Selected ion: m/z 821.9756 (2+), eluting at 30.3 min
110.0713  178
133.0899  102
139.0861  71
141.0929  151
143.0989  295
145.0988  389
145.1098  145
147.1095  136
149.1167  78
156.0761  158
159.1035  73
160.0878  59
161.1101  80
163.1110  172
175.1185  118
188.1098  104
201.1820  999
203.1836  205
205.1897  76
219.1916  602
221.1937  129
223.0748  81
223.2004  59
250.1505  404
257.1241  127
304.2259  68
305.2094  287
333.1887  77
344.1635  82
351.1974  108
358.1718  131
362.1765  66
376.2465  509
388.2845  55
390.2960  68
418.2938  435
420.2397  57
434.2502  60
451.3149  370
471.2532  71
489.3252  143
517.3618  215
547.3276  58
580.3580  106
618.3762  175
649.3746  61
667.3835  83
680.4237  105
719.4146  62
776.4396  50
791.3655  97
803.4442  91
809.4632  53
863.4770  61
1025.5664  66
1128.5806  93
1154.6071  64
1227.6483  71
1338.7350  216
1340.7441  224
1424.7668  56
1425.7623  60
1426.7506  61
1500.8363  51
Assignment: [iTRAQ8plex]-AIETGSLSEK[iTRAQ8plex]
Chance of being right: 99%
PTMs: an iTRAQ 8-plex tag on the N-terminus and an iTRAQ 8-plex tag on K10 | Theoretical neutral mass: 1641.9399 Da | Intensity explained: 22% | Backbone bonds with an ion: 9 of 9 | Neutral mass: 1641.937 Da | Stretches of unproven order: none
Peak identities: whole tag 305.2094, b1 376.2465, y5^2 434.2502, y1 451.3149, b2 489.3252, y2 580.3580, b3 618.3762, y3-H2O 649.3746, y3 667.3835, b4 719.4146, b5 776.4396, b6 863.4770, y7 1025.5664, y8 1154.6071

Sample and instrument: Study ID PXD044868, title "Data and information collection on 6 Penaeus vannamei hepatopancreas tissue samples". Sample species: Penaeus vannamei. Enzyme used for proteolysis: trypsin. MS/MS acquired on Q Exactive HF.